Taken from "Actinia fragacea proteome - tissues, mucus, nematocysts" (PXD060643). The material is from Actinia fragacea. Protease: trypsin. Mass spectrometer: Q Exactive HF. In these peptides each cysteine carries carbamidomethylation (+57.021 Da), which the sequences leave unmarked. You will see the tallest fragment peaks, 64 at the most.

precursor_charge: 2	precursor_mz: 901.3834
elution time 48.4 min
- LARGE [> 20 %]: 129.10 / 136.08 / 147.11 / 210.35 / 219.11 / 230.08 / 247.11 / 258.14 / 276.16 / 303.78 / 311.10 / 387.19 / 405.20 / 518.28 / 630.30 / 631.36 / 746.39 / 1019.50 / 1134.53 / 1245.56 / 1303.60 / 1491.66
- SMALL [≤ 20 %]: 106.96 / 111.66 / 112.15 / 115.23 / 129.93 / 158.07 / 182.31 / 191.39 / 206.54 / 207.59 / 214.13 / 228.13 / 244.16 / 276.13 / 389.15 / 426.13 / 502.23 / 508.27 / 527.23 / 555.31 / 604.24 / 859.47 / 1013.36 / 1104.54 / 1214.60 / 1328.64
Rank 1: YM[Oxidation]DNQDCIDLIEEK
Confidence in the match: 99%
Theoretical neutral mass: 1800.7546 Da
Precursor mass error: -1.3 ppm
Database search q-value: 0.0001
Source protein: Unconventional myosin-VI-like isoform X1 (LOC116306798, A0A6P8J413)
Residues: 491-504
Observed mass: 1800.752 Da
Peak labels: y1 at 147.11; y2 at 276.16; y3 at 405.20; y4 at 518.28; y5 at 631.36; y6 at 746.39; y7 at 859.47; y8 at 1019.50; y9 at 1134.53; y12 at 1491.66; b2 at 311.10; b3 at 426.13; y1-H2O at 129.10; y2-H2O at 258.14; y3-H2O at 387.19; y10-NH3 at 1245.56; b2-CH4SO at 247.11; b5-CH4SO at 604.24; int(DCI) at 389.15; int(CIDL) at 502.23; imm(Y) at 136.08